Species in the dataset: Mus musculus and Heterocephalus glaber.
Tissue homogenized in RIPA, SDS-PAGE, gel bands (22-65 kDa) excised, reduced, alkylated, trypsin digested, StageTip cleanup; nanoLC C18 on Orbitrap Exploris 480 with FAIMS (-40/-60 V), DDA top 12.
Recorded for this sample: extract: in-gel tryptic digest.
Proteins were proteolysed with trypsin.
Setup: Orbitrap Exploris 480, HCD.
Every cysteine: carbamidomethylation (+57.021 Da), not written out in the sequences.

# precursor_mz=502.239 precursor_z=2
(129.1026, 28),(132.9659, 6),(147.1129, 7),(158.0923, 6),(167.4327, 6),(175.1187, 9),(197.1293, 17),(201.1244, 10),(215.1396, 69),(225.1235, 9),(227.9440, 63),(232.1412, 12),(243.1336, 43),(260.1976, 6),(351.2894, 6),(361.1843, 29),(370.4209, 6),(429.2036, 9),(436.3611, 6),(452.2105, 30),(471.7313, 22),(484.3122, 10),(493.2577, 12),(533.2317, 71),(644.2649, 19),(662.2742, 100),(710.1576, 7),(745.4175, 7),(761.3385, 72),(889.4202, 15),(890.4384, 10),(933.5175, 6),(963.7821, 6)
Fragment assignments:
175.12,y(1)+
232.14,y(2)+
361.18,y(3)+
533.23,y(5)+
662.27,y(6)+
761.34,y(7)+
243.13,b(2)+
158.09,y(1)-NH3+
644.26,y(6)-H2O+
429.20,y(8)-NH3++
225.12,b(2)-H2O+
215.14,a(2)+
Call: ELVEGDEGR
P(correct): 99%
PTMs: none
Monoisotopic mass: 1002.4618 Da
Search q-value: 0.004
Peptide ends: one end was not made by the enzyme
Order not fixed by the main ion series: E1-L2, G5-D6